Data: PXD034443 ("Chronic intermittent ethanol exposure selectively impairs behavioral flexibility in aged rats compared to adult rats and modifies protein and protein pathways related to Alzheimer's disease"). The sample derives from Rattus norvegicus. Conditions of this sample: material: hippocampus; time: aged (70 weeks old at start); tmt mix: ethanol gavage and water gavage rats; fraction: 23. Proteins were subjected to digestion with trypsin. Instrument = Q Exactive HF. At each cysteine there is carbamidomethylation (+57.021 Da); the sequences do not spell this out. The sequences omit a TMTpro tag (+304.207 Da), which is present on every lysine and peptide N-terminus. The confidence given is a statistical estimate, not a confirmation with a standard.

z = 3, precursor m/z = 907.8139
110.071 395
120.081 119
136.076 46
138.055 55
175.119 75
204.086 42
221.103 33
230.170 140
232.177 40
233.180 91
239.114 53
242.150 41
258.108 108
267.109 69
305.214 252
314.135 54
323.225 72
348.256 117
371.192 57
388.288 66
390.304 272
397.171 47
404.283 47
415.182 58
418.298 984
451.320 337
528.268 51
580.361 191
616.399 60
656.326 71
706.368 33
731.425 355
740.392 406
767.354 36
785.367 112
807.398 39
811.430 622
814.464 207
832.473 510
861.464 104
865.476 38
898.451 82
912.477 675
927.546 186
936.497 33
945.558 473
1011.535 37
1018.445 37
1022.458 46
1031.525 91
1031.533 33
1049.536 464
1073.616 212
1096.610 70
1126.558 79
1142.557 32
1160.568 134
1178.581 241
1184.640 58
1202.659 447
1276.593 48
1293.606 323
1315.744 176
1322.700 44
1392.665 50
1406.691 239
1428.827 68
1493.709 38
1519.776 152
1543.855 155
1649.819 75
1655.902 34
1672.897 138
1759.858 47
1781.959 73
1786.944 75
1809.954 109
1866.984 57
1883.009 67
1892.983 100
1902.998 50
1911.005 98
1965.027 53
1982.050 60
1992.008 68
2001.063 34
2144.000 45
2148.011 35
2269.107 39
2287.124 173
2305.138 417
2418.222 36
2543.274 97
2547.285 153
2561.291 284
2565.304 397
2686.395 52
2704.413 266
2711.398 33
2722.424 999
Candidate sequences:
1. LPTDTLQELLDEHTACEK, 99%
Molecular formula: C105[13C]14H195N25[15N]4O40S; Calculated mass: 2720.4188 Da; Precursor error: +0.4 ppm; Share of listed intensity explained: 66%; Neutral mass: 2720.420 Da; Residues the ladder does not order: P2-T3
Assigned peaks:
imm H: 110.071
HT-H2O internal: 221.103
HT internal: 239.114
LQ internal: 242.150
QE internal: 258.108
EH internal: 267.109
tag ion: 305.214
PTD internal: 314.135
LQE internal: 371.192
a1: 390.304
PTDT internal: 415.182
b1: 418.298
y1: 451.320
PTDTL internal: 528.268
y2: 580.361
b3: 616.399
PTDTLQ internal: 656.326
b4: 731.425
y3: 740.392
y4: 811.430
b5-H2O: 814.464
b5: 832.473
y5: 912.477
b6-H2O: 927.546
b6: 945.558
y6-H2O: 1031.525
y6: 1049.536
b7: 1073.616
y7-H2O: 1160.568
y7: 1178.581
b8-H2O: 1184.640
b8: 1202.659
y8: 1293.606
b9: 1315.744
y9: 1406.691
b10: 1428.827
y10: 1519.776
b11: 1543.855
b12: 1672.897
y12-NH3: 1759.858
a13: 1781.959
b13: 1809.954
a14: 1883.009
b14-H2O: 1892.983
b14: 1911.005
b15-NH3: 1965.027
b15: 1982.050
y17-NH3: 2287.124